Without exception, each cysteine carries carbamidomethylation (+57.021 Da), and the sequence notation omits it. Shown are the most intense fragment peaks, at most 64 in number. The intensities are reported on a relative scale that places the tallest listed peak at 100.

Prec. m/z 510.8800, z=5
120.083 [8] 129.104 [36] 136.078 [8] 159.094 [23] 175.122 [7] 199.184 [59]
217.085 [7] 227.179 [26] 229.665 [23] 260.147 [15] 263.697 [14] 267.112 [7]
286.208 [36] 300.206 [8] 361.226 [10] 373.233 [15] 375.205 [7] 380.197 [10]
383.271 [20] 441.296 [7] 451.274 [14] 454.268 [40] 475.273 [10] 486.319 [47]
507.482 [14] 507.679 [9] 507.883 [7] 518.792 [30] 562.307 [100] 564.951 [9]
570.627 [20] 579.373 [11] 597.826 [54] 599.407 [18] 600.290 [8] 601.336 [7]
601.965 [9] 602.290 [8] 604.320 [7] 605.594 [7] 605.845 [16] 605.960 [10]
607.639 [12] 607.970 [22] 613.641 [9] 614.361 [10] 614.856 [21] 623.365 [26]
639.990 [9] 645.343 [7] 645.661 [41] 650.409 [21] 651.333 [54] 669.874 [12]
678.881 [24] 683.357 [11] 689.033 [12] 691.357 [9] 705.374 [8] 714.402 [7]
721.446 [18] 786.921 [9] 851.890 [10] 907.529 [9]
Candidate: MKLIILEHYSQASEWAAKYIR [very strong, 99%]
Mods: none; Calculated mass: 2549.3465 Da; Mass error: +6.7 ppm; Bonds covered: 17 of 20; Protein's organism: Homo sapiens; Observed mass: 2549.364 Da; Residues the ladder does not order: M1-K2, H8-Y9, Y19-I20
Fragment matches: y1 (175.122); y3 (451.274); y4 (579.373); y5 (650.409); y6 (721.446); y6++ (361.226); y7 (907.529); y7++ (454.268); y8++ (518.792); y9++ (562.307); y9+++ (375.205); y10++ (597.826); y12++ (705.374); y14+++ (570.627); y15+++ (613.641); y16+++ (651.333); y17+++ (689.033); b2 (260.147); b3 (373.233); b4 (486.319); b5 (599.407); b5++ (300.206); b10++ (614.856); b11++ (678.881); b12++ (714.402); b10-H2O++ (605.845); b11-H2O++ (669.874); precursor-NH3^5 (507.482); int(LI-CO) (199.184); int(SE) (217.085); int(LI) (227.179); int(EH) (267.112); int(LEH) (380.197); immonium Y (136.078); immonium W (159.094); precursor-NH3^5 iso1 (507.679); precursor-NH3^5 iso2 (507.883)

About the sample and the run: Source organism: Homo sapiens. The peptides result from digestion with trypsin. These are HCD spectra.